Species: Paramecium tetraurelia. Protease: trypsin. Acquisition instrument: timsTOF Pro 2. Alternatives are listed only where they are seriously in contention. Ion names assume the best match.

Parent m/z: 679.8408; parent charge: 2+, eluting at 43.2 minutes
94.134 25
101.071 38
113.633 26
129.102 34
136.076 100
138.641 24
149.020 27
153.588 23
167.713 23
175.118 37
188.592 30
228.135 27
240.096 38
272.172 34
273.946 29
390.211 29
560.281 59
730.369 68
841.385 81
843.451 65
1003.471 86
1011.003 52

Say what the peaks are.
y8 1003.47 | b7-H2O 841.39 | y6 730.37 | y7 843.45 | immonium Q 101.07 | y1 175.12 | y2 272.17 | b2 228.14

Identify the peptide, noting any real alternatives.
LNQC[Carbamidomethyl]LETDLPR
Estimated probability: 99%

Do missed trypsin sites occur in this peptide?
No, none.

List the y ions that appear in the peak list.
y1, y2, y6, y7 and y8.